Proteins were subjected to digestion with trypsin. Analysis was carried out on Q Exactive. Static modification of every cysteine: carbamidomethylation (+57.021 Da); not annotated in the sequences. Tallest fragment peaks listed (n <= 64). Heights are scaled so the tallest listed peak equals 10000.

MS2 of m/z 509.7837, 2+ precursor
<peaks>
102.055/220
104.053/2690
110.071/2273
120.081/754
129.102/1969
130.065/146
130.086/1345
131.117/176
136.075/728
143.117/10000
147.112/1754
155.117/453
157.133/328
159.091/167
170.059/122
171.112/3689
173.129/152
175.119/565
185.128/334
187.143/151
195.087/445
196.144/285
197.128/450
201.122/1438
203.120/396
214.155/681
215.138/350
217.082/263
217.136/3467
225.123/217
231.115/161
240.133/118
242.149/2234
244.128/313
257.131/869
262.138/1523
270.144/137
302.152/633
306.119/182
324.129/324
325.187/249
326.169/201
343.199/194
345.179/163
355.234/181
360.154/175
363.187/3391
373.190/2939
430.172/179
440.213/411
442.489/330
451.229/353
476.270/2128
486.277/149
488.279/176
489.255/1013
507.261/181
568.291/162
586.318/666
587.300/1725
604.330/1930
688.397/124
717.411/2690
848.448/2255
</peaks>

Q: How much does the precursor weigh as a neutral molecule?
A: With 1.00728 as the proton mass, (m/z − 1.00728) × 2 = 1017.553 Da.

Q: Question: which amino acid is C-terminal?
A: Lysine [K].

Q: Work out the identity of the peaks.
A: 104.053 = M immonium, 129.102 = y1-H2O, 130.086 = y1-NH3, 143.117 = a2, 147.112 = y1, 171.112 = b2, 187.143 = internal IT-CO, 197.128 = internal IT-H2O, 203.120 = internal VM-CO, 214.155 = internal IQ-CO, 215.138 = internal IT, 217.082 = internal TD, 231.115 = internal VM, 242.149 = internal IQ, 244.128 = y2-H2O, 262.138 = y2, 302.152 = b3, 325.187 = internal QIT-H2O, 343.199 = internal QIT, 345.179 = y3-H2O, 355.234 = internal IQI, 363.187 = y3, 373.190 = internal MIQ, 476.270 = y4, 586.318 = y5-H2O, 587.300 = y5-NH3, 604.330 = y5, 717.411 = y6, 848.448 = y7

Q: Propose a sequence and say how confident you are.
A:
- AVMIQITDK - 99%

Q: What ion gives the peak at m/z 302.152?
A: The signal at m/z 302.152 corresponds to b3, namely the first 3 residues (AVM), charge 1+.

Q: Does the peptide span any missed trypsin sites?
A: None were missed.